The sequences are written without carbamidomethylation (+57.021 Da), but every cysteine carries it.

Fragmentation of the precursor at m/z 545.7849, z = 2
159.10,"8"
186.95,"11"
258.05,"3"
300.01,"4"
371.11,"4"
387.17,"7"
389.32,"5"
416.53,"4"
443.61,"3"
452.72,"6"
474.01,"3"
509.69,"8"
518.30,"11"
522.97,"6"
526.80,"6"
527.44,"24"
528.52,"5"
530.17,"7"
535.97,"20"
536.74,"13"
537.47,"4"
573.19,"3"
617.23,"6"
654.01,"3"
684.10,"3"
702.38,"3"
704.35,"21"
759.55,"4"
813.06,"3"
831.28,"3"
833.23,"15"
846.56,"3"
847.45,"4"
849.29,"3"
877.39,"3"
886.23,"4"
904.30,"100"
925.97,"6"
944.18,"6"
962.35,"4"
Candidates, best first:
  SVAESVEELK (0.99)
Chemical formula: C46H79N11O19
Theoretical neutral mass: 1089.5554 Da
Cleavages seen: 8 of 9
Precursor neutral mass: 1089.555 Da
Stretches of unproven order: S1-V2
Annotation: 389.32: y3 +ELK, 518.30: y4 +E, 617.23: y5 +V, 704.35: y6 +S, 833.23: y7 +E, 904.30: y8 +A, 452.72: y8(2+), 186.95: b2 +SV, 258.05: b3 +A, 387.17: b4 +E, 474.01: b5 +S, 573.19: b6 +V, 702.38: b7 +E, 831.28: b8 +E, 944.18: b9 +L, 371.11: y3-H2O, 886.23: y8-H2O, 684.10: b7-H2O, 159.10: a2

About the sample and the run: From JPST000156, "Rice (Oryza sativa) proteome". Material from Oryza sativa was analysed. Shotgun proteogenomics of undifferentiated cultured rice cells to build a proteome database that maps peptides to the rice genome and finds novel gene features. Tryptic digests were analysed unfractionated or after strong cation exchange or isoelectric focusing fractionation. The sample: material: undifferentiated cultured cells; extract: tryptic digest; fraction: SCX fraction 2. The peptides come from proteins digested with trypsin. The instrument used was LTQ Orbitrap. The fragment scans are low resolution (about ±0.5 m/z).